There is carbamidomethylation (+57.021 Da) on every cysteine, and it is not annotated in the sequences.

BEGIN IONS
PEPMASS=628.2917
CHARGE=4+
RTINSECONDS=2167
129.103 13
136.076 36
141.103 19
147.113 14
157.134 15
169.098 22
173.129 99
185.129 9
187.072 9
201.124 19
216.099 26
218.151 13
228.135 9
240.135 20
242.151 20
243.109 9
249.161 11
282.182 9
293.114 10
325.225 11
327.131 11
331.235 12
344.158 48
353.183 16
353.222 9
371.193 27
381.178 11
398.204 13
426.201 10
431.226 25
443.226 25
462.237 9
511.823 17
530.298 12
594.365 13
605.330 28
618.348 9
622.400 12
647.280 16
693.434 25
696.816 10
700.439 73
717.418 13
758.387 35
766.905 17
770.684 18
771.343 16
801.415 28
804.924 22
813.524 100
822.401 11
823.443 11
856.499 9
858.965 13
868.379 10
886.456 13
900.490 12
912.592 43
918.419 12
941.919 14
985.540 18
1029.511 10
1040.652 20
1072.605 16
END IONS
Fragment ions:
mz,ion
147.113,y1 +K
462.237,y3 +WE
758.387,y6 +PAQ
918.419,y7 +C
868.379,y14^2
941.919,y15^2 +F
770.684,y19^3
201.124,b2 +TV
129.103,y1-18
173.129,a2
ID: TVDALQFHEQ(+0.98)HGEVCPAQWEK (0.80); alternatively other (0.20)
Observed mass: 2509.138 Da

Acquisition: The sample was digested using trypsin. The instrument was Orbitrap Fusion Lumos, and the fragmentation method was HCD.